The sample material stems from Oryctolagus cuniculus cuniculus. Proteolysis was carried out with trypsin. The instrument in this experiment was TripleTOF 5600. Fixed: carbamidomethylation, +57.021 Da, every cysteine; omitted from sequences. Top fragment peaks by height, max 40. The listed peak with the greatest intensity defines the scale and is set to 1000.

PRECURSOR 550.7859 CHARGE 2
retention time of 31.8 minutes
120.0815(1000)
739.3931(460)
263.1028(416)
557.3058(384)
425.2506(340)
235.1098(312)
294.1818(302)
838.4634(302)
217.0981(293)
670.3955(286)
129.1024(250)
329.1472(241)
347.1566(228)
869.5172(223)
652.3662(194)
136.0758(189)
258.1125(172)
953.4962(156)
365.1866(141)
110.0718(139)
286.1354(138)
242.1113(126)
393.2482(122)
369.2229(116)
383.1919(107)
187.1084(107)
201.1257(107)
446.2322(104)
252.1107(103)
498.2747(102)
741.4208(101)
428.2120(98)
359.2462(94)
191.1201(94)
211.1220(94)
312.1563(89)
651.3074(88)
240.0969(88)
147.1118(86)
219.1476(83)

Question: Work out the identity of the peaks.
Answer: 147.1118 y1 +K, 294.1818 y2 +F, 393.2482 y3 +V, 652.3662 y6 +STA, 739.3931 y7 +S, 838.4634 y8 +V, 953.4962 y9 +D, 263.1028 b2 +FD, 129.1024 y1-H2O, 235.1098 a2, 187.1084 internal VS, 347.1566 internal SSTA, 120.0815 F immonium

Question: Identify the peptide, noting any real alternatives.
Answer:
1. FDVSSTAVFK: firm, 99%

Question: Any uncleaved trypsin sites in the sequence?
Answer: No missed cleavages.

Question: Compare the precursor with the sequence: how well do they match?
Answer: +2.1 ppm, based on a calculated m/z of 550.7848.